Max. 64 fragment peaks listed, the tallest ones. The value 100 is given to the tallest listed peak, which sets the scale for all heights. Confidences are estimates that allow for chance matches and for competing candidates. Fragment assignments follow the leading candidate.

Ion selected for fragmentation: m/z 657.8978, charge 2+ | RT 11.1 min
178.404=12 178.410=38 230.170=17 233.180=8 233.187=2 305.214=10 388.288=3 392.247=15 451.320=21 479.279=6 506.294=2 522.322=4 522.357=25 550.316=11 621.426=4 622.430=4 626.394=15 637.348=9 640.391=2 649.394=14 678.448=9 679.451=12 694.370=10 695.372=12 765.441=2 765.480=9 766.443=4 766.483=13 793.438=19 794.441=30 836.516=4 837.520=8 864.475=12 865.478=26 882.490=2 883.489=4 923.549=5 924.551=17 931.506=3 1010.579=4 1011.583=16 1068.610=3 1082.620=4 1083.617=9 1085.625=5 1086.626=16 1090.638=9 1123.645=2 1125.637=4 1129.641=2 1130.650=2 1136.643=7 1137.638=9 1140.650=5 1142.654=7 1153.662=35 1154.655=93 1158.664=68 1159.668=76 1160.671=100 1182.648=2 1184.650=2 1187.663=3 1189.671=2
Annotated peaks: 451.320 = y(1) +K[TMTpro], 522.357 = y(2) +A, 621.426 = y(3) +V, 678.448 = y(4) +G, 765.480 = y(5) +S, 836.516 = y(6) +A, 923.549 = y(7) +S, 392.247 = b(1) +[TMTpro]-S, 479.279 = b(2) +S, 550.316 = b(3) +A, 637.348 = b(4) +S, 694.370 = b(5) +G, 793.438 = b(6) +V, 864.475 = b(7) +A, 522.322 = a(3), 765.441 = a(6), 305.214 = intact tag
Best candidate: [TMTpro]-SSASGVAK[TMTpro]
Probability correct: 0.99
Other candidates: n/a
Mods: a TMTpro tag on the N-terminus and a TMTpro tag on K8
Mass error: +0.8 ppm
Explained intensity: 19%
Backbone bonds with an ion: 7 of 7
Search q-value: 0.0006
Species: Homo sapiens
Termini: one end was not made by the enzyme

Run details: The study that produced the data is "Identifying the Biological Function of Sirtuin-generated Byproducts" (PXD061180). The sample analysed here came from Homo sapiens. Sample details: strain: HCT116; material: cell lysate; extract: soluble fraction after 48-58 °C heat gradient; multiplexed treatments: water control, O-acetyl-ADP-ribose, ADP-ribose, nicotinamide, NAD, AMP (1 mM each). Digestion of the proteins employed trypsin. Instrument: Orbitrap Fusion Lumos (fragmentation by HCD).